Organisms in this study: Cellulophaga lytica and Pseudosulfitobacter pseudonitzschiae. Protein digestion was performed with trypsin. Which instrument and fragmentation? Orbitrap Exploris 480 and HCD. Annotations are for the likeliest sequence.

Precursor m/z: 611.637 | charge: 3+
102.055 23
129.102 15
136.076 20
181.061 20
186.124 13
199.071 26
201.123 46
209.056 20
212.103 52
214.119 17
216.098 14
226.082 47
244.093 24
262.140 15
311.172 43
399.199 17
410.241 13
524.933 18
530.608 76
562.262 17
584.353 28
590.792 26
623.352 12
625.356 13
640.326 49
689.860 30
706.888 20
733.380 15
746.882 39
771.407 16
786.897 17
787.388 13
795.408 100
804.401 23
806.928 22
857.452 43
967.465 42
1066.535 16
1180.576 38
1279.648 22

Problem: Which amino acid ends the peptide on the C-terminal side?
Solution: K = lysine.

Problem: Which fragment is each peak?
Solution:
262.140  y2
399.199  y3
562.262  y4
804.401  y6
967.465  y7
1066.535  y8
1180.576  y9
590.792  y9^2
1279.648  y10
640.326  y10^2
689.860  y11^2
746.882  y12^2
795.408  y13^2
530.608  y13^3
244.093  b2
129.102  y1-H2O
786.897  y13-NH3^2
226.082  b2-H2O
102.055  a1
216.098  a2
186.124  internal-NV-CO
212.103  internal-NP
214.119  internal-NV
311.172  internal-PNV
410.241  internal-PNVV
623.352  internal-PNVVNV
136.076  Y immonium

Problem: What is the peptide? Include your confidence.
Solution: ENPNVVNVYNKYHDK (confidence 0.99)